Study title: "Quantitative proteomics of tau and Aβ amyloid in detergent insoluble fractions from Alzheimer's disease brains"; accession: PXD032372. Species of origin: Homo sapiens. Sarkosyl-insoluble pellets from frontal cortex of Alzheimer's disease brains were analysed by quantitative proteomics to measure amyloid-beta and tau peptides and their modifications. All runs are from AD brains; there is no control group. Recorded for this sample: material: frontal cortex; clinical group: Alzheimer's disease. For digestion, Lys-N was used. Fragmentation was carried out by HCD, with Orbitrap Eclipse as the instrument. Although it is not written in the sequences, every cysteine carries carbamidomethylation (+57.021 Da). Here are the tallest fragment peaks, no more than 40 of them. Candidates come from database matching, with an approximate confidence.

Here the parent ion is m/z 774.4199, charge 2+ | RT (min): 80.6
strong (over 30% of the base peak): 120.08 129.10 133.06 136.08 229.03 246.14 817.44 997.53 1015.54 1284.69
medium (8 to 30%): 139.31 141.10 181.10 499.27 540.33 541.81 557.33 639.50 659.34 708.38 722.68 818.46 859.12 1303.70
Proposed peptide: KVDLTPYPTISSIN (highly likely)
Formula: C70H114N16O23 | Calculated mass: 1546.8243 Da | Error: +0.6 ppm | Protein match: Maleylacetoacetate isomerase (GSTZ1, O43708) | Position in protein: 177-190 | Measured neutral mass: 1546.825 Da | Order not fixed by the main ion series: K1-T5, P6-Y7, P8-T9, I10-S12
Assigned peaks: y1 (133.06) | immonium Y (136.08) | y2 (246.14) | b9-H2O^2 (499.27) | b5 (557.33) | internal PYPTIS (659.34) | b13^2 (708.38) | b7 (817.44) | b9-H2O (997.53) | b9 (1015.54) | b12-H2O (1284.69)